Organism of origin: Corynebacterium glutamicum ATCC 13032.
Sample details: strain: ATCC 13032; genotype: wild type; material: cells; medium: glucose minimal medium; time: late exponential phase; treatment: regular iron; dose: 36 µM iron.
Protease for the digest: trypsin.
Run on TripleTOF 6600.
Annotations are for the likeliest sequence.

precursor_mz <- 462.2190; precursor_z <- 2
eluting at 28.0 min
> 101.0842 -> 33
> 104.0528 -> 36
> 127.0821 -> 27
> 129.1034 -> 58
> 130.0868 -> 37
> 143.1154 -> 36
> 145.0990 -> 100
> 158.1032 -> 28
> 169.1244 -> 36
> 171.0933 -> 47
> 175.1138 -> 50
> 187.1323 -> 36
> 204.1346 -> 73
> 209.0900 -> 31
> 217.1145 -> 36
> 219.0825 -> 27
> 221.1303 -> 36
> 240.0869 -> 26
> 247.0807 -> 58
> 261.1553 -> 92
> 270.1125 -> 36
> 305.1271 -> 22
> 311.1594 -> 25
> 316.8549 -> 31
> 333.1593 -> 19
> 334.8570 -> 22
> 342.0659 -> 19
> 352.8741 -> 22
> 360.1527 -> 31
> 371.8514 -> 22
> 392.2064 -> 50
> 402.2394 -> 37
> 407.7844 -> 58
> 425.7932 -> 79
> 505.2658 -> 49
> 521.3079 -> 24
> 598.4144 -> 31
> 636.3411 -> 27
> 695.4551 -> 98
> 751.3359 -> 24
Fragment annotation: 204.1346 y2 +GK, 261.1553 y3 +G, 751.3359 y7, 129.1034 y1-H2O, 130.0868 y1-NH3, 270.1125 b3-H2O, 145.0990 a2, 104.0528 Imm-M
Assignment: ATDMLMGGK
Assignment confidence: 0.90
Modified residues: none; Formula: C37H66N10O13S2; Monoisotopic mass: 922.4252 Da; Bond coverage: 3 of 8; Source protein: Adenosylhomocysteinase (ahcY, Q8NSC4); Protein positions: 247-255; Species: Corynebacterium glutamicum; Neutral mass: 922.423 Da; Order taken from the database: A1-T2, D3-M6, G8-K9